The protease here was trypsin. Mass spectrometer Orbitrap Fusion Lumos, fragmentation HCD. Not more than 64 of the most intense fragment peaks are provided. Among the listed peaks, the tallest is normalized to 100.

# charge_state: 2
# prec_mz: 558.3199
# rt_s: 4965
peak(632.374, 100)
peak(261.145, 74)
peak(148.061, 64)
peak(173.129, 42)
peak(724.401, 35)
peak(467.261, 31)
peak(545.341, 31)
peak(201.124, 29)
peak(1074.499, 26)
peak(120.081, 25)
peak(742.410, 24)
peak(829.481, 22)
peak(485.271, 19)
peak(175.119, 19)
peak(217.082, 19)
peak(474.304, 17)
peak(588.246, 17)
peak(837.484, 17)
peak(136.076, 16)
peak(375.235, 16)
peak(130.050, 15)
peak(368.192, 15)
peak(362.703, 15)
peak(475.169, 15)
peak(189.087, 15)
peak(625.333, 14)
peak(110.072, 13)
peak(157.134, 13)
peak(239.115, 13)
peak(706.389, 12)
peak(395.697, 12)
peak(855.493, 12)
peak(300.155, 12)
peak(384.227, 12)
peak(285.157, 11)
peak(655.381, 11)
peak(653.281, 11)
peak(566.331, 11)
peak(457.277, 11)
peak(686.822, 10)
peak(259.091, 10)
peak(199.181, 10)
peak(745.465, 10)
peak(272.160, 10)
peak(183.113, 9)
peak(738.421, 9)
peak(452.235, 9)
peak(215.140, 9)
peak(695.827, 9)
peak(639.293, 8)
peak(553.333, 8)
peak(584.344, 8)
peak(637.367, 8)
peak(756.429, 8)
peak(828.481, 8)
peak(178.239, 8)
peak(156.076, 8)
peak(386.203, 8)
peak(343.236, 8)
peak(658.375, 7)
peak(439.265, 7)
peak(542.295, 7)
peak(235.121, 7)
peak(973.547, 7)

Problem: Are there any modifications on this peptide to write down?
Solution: No modification to report.

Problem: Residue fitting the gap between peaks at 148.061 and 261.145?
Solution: A gap of 113.084 fits leucine or isoleucine (L/I), residue mass 113.084.

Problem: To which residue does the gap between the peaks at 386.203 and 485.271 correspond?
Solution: The gap amounts to 99.068; the matching residue is valine (V) at residue mass 99.068.

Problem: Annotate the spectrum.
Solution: [(148.061, "y1"), (261.145, "y2"), (201.124, "b2"), (386.203, "b5"), (485.271, "b6"), (584.344, "b7"), (742.410, "b9"), (855.493, "b10"), (130.050, "y1-H2O"), (183.113, "b2-H2O"), (368.192, "b5-H2O"), (467.261, "b6-H2O"), (566.331, "b7-H2O"), (724.401, "b9-H2O"), (837.484, "b10-H2O"), (173.129, "a2"), (457.277, "a6"), (272.160, "internal TGI"), (285.157, "internal VGAG")]

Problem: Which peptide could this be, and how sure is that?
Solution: TVGAGVVTGIIE
Assignment confidence: high